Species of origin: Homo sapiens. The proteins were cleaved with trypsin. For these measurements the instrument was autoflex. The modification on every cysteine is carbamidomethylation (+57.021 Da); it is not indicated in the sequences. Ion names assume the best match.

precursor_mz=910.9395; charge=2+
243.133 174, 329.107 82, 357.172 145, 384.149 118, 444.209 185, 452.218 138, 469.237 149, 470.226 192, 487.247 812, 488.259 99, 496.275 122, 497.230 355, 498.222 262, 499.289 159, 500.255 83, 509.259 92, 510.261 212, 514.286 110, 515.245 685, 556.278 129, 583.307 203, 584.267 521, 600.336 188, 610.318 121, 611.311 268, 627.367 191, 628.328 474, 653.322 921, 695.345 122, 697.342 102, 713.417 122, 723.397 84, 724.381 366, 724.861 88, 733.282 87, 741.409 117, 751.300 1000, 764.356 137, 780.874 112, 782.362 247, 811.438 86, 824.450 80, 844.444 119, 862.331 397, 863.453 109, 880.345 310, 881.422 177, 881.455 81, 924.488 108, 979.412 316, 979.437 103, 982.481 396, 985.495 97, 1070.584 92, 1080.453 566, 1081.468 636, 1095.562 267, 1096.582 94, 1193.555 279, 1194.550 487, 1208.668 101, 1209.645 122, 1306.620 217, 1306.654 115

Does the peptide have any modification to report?
Yes, this peptide has phosphorylation on S12.

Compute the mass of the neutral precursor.
That works out to 1819.864 Da: (m/z − 1.00728) × 2.

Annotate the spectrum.
y4 at 487.25 | y6 +PS(ph) at 751.30 | y7 +E at 880.35 | y8 +V at 979.41 | y9 +T at 1080.45 | y10 +L at 1193.56 | y11 +L at 1306.62 | b2 +LE at 243.13 | b3 +N at 357.17 | b4 +S at 444.21 | b5 +A at 515.25 | b6 +L at 628.33 | b7 +L at 741.41 | b10 +TVE at 1070.58 | y4-H2O at 469.24 | y4-NH3 at 470.23 | y5-H3PO4 at 556.28 | y6-H3PO4 at 653.32 | y6-H2O at 733.28 | y7-H3PO4 at 782.36 | y7-H2O at 862.33 | y8-H3PO4 at 881.42 | y9-H3PO4 at 982.48 | y10-H3PO4 at 1095.56 | y11-H3PO4 at 1208.67 | y14-H2O++ at 780.87 | b5-H2O at 497.23 | b5-NH3 at 498.22 | b6-H2O at 610.32 | b6-NH3 at 611.31 | b7-H2O at 723.40 | b7-NH3 at 724.38 | b8-H2O at 824.45 | b9-NH3 at 924.49 | a6 at 600.34 | a7 at 713.42

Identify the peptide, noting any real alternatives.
{"LENSALLTVEPS(ph)PQDK": 0.99}

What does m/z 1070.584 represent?
For m/z 1070.584, the assignment is b10: the first 10 residues (LENSALLTVE), charge 1+.

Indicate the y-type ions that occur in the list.
y4, y6, y7, y8, y9, y10 and y11.

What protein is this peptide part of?
Tumor necrosis factor receptor superfamily member 21 (TNFRSF21, O75509), residues 530 to 545.

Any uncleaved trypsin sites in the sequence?
None.